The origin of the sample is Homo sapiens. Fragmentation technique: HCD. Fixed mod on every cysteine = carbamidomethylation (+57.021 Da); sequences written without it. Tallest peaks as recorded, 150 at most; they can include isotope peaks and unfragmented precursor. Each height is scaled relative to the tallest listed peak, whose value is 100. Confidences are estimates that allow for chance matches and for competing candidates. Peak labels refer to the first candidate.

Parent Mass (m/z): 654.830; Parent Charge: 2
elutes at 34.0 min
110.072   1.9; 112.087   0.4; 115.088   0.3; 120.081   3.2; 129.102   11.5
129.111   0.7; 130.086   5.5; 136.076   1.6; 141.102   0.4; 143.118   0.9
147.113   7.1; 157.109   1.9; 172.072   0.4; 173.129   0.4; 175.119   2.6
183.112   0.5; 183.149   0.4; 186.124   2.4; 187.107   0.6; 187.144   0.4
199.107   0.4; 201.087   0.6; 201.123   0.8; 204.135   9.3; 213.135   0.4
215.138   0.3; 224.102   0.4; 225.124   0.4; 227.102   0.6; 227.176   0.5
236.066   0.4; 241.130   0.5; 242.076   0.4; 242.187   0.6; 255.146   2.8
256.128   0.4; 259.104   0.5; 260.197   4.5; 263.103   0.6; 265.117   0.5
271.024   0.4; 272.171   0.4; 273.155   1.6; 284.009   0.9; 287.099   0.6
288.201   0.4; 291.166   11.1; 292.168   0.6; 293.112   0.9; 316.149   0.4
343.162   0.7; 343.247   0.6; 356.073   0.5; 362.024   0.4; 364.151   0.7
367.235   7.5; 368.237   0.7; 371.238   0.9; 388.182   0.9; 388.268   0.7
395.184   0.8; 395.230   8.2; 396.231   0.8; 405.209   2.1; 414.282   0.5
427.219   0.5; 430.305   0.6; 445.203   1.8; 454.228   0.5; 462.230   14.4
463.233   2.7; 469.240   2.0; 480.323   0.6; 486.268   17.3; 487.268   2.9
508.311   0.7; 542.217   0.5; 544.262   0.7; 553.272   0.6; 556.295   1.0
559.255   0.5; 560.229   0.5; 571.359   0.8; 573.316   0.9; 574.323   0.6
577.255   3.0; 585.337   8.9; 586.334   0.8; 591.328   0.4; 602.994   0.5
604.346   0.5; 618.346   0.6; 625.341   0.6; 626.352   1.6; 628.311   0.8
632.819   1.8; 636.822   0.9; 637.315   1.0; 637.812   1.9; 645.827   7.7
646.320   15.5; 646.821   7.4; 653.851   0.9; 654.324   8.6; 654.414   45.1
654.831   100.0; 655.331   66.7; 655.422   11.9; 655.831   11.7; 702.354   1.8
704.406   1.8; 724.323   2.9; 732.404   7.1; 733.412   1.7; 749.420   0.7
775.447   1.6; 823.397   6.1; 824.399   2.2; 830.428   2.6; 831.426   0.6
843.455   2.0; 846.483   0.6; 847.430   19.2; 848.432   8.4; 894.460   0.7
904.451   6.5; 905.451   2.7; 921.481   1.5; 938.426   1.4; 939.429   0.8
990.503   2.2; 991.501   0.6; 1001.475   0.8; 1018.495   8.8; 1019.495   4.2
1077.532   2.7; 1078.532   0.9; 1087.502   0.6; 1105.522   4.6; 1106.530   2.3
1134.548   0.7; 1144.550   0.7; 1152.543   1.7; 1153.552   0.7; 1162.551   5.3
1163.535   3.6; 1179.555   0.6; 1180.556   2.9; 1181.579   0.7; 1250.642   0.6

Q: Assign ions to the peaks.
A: 147.113 is y(1) | 204.135 is y(2) | 291.166 is y(3) | 405.209 is y(4) | 462.230 is y(5) | 577.255 is y(6) | 724.323 is y(7) | 823.397 is y(8) | 938.426 is y(9) | 1152.543 is y(11) | 371.238 is b(3) | 486.268 is b(4) | 585.337 is b(5) | 732.404 is b(6) | 847.430 is b(7) | 904.451 is b(8) | 1018.495 is b(9) | 1105.522 is b(10) | 553.272 is b(10)++ | 1162.551 is b(11) | 129.102 is y(1)-H2O | 130.086 is y(1)-NH3 | 186.124 is y(2)-H2O | 187.107 is y(2)-NH3 | 273.155 is y(3)-H2O | 388.182 is y(4)-NH3 | 445.203 is y(5)-NH3 | 560.229 is y(6)-NH3 | 1134.548 is y(11)-H2O | 241.130 is b(2)-NH3 | 469.240 is b(4)-NH3 | 1001.475 is b(9)-NH3 | 544.262 is b(10)-H2O++ | 129.111 is a(1) | 343.247 is a(3) | 704.406 is a(6) | 990.503 is a(9) | 1077.532 is a(10) | 645.827 is p-H2O++ | 646.320 is p-NH3++ | 654.831 is p++ | 172.072 is internal-GN | 187.144 is internal-TI-CO | 215.138 is internal-TI | 259.104 is internal-GNS | 263.103 is internal-FD | 287.099 is internal-DGN | 112.087 is immonium R-NH3 | 120.081 is immonium F | 292.168 is y(3) 13C | 463.233 is y(5) 13C | 487.268 is b(4) 13C | 646.821 is p-NH3++ 13C | 655.331 is p++ 13C | 655.831 is p++ 13C2 | 733.412 is b(6) 13C | 824.399 is y(8) 13C | 848.432 is b(7) 13C | 905.451 is b(8) 13C | 939.429 is y(9) 13C | 991.501 is a(9) 13C | 1019.495 is b(9) 13C | 1078.532 is a(10) 13C | 1106.530 is b(10) 13C | 1153.552 is y(11) 13C

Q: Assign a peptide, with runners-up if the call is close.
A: RTIDVFDGNSGK (99%)

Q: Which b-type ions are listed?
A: b3, b4, b5, b6, b7, b8, b9, b10 and b11.

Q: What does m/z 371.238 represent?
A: What appears at m/z 371.238 is b(3), namely the first 3 residues (RTI), charge 1+.